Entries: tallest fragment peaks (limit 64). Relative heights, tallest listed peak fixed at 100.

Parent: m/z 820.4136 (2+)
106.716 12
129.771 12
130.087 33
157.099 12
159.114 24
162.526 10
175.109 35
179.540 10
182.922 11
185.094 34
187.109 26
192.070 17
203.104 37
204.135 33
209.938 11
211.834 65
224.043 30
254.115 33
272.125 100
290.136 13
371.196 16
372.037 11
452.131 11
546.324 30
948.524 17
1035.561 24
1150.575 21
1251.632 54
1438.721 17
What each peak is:
- 204.135: y2 +GK
- 546.324: y5 +TQL
- 948.524: y9
- 1035.561: y10 +S
- 1150.575: y11 +D
- 1251.632: y12 +T
- 203.104: b2 +TT
- 290.136: b3 +S
- 130.087: y1-17
- 187.109: y2-17
- 185.094: b2-18
- 272.125: b3-18
- 371.196: b4-18
- 175.109: a2
Peptide matches:
1) TTSVTDSGTMLTQLGK, probability 99%
Calculated monoisotopic mass: 1638.8135 Da; Explained intensity: 62%; Cleavages seen: 8 of 15; Taxon: Bacillus subtilis; Measured neutral mass: 1638.813 Da; Residues whose order the peaks leave open: G8-L11, T12-L14, G15-K16

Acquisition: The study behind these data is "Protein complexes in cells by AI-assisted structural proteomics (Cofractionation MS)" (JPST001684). Derived from Bacillus subtilis subsp. subtilis str. 168. Sample details: strain: 168. The proteins were cleaved with trypsin. Measurements were performed with Q Exactive as the instrument.